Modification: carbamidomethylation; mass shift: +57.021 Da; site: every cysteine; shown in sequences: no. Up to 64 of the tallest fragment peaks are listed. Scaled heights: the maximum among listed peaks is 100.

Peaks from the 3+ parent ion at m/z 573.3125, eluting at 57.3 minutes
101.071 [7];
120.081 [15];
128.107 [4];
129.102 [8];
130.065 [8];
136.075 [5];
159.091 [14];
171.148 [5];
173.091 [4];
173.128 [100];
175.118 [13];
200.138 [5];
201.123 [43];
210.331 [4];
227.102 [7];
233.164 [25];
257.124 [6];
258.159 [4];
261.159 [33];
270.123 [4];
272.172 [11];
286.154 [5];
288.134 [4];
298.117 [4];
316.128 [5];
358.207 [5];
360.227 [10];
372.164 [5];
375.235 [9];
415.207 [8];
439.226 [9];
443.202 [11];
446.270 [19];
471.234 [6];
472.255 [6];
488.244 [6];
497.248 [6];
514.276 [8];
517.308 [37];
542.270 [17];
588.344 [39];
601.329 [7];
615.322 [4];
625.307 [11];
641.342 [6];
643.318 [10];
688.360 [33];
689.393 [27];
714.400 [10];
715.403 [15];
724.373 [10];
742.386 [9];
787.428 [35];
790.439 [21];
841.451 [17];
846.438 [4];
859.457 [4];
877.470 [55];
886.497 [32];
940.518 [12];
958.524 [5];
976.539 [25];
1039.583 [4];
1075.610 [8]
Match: TVAGGAWVVSTTAAATVR [0.99]
Monoisotopic mass: 1716.9159 Da; Precursor mass error: -0.1 ppm; Explained intensity: 57%; Bond coverage: 11 of 17; Neutral mass: 1716.916 Da
Fragment matches: 173.128: a2+ | 877.470: y9+ | 201.123: b2+ | 588.344: y6+ | 517.308: y5+ | 689.393: y7+ | 976.539: y10+ | 790.439: y8+ | 446.270: y4+ | 841.451: b9+ | 159.091: immonium W | 175.118: y1+ | 625.307: b7-H2O+ | 724.373: b8-H2O+ | 643.318: b7+ | 375.235: y3+ | 439.226: b6-H2O+ | 742.386: b8+ | 1075.610: y11+ | 257.124: int AGGA | 472.255: int WVVS | 358.207: y3-NH3+ | 286.154: int WV | 372.164: int GGAW | 958.524: y10-H2O+ | 859.457: y9-H2O+ | 173.091: int TA | 615.322: a7+ | 258.159: int WV-CO
Further peaks fit a co-eluting peptide: LFVVSLSEPR (2+, m/z 573.83): 261.159: b2+ | 272.172: y2+ | 360.227: b3+ | 488.244: y4+ | 601.329: y5+ | 688.360: y6+ | 787.428: y7+ | 886.497: y8+

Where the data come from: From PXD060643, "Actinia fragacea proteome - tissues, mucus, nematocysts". The sample was prepared from Actinia fragacea. Conditions of this sample: material: nematocysts; extract: SDT buffer protein extract, trypsin digest. Peptides were generated by digestion with trypsin. Data were collected on Q Exactive HF.